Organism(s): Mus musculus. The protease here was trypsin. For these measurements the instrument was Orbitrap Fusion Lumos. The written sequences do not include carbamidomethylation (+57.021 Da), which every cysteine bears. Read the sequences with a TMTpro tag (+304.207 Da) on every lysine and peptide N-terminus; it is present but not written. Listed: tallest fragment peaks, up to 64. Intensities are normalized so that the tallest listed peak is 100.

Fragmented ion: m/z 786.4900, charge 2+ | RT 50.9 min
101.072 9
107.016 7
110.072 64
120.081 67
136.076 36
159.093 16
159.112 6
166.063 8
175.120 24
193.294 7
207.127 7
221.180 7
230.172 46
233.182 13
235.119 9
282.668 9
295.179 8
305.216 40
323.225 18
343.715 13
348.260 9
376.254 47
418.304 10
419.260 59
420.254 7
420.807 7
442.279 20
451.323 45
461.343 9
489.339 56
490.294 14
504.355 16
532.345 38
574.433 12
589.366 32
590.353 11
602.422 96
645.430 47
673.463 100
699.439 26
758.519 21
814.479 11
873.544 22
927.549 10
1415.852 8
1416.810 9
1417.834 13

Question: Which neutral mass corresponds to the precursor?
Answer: That works out to 1570.965 Da: (m/z − 1.00728) × 2.

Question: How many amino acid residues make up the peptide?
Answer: It has 8 residues.

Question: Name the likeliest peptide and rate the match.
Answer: {"NILIDFTK": 0.99}

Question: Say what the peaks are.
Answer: 120.081: F immonium, 305.216: tag ion, 419.260: b1, 451.323: y1, 504.355: a2, 532.345: b2, 645.430: b3, 699.439: y3, 758.519: b4, 873.544: b5, 927.549: y5

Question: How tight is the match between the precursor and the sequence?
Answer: The error is +4.8 ppm relative to the theoretical m/z of 786.4863.